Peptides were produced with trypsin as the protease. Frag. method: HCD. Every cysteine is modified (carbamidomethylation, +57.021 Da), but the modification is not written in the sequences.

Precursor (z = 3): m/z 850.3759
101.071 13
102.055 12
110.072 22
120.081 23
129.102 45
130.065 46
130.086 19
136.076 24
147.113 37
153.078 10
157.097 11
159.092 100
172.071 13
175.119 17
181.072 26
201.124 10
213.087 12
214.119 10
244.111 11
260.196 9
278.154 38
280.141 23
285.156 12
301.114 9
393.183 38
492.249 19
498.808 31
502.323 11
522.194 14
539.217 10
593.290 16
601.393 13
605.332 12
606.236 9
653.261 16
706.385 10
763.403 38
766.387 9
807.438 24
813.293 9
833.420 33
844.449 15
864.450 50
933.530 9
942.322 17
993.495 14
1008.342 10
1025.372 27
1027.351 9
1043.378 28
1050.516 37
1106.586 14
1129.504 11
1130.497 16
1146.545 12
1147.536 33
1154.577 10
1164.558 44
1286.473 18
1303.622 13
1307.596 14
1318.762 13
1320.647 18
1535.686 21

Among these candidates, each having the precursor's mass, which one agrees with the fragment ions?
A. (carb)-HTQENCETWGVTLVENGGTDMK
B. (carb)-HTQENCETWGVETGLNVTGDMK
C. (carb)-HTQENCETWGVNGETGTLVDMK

The answer is C, (carb)-HTQENCETWGVNGETGTLVDMK. Series b and y, matched ions: 13 for A, 13 for B and 19 for C.

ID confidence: almost certain, 99%
Identified fragments: 101.071 [imm(Q)] | 102.055 [imm(E)] | 110.072 [imm(H)] | 129.102 [y1-H2O] | 130.086 [y1-NH3] | 147.113 [y1] | 153.078 [a1] | 157.097 [int GV] | 159.092 [imm(W)] | 172.071 [int NG] | 181.072 [b1] | 214.119 [int VN] | 278.154 [y2] | 301.114 [int NGE] | 393.183 [y3] | 492.249 [y4] | 522.194 [b8^2] | 539.217 [b4] | 605.332 [y5] | 606.236 [b9-H2O^2] | 653.261 [b5] | 706.385 [y6] | 763.403 [y7] | 813.293 [b6] | 864.450 [y8] | 993.495 [y9] | 1025.372 [b8-H2O] | 1043.378 [b8] | 1050.516 [y10] | 1146.545 [y11-H2O] | 1147.536 [y11-NH3] | 1164.558 [y11] | 1286.473 [b10] | 1303.622 [y13-NH3] | 1320.647 [y13]